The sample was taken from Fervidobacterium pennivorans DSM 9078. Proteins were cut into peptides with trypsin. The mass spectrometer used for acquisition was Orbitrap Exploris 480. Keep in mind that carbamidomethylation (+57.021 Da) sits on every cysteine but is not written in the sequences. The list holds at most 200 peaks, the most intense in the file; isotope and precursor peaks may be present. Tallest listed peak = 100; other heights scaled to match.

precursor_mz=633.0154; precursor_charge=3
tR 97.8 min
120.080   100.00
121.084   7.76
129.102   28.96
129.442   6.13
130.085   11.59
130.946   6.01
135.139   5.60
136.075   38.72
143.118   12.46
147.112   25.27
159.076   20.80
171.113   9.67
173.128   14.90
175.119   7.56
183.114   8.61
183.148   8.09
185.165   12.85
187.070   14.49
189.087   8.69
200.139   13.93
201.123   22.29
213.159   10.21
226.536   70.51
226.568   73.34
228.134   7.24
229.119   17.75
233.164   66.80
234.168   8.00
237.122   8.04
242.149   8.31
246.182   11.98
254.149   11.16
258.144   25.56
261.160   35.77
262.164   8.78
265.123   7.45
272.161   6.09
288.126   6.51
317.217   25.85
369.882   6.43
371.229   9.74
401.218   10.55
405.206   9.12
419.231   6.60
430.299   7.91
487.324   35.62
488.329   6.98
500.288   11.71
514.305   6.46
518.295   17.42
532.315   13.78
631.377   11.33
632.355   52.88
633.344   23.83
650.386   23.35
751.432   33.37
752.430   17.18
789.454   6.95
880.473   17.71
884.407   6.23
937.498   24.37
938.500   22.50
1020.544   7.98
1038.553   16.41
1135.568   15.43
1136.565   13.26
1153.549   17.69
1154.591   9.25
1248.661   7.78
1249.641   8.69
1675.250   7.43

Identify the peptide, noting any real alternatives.
FLISAVIDTGETYGIAVK
Certainty: 0.99

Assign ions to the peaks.
120.08: F immonium; 233.16: a2; 136.08: Y immonium; 261.16: b2; 487.32: y5; 751.43: y7; 129.10: y1-18; 317.22: y3; 258.14: internal-SAV; 147.11: y1; 937.50: y9; 650.39: y6; 938.50: y9 13C; 201.12: internal-IS; 159.08: internal-SA; 229.12: internal-ID; 880.47: y8; 1153.55: y11; 752.43: y7 13C; 1038.55: y10; 1135.57: y11-18; 173.13: internal-IS-28; 187.07: internal-GE; 532.32: b5; 1136.57: y11-18 13C; 185.17: internal-VI-28; 143.12: internal-AV-28; 246.18: y2; 130.09: y1-17; 631.38: b6; 254.15: internal-ISA-18; 213.16: internal-VI; 371.23: internal-ISAV; 171.11: internal-AV; 262.16: b2 13C; 1249.64: y12-17; 183.11: internal-IS-18; 242.15: internal-GIA; 234.17: a2 13C; 1020.54: y10-18; 430.30: y4; 1248.66: y12-18; 121.08: F immonium 13C; 488.33: y5 13C; 514.31: b5-18; 272.16: internal-ISA

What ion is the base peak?
The peak at m/z 120.080 is assigned to F immonium, which represents the immonium ion of phenylalanine.

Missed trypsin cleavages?
Missed sites: 0.

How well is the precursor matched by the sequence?
Expected m/z 633.0154; deviation 0.0 ppm.

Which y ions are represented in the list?
y1, y2, y3, y4, y5, y6, y7, y8, y9, y10 and y11.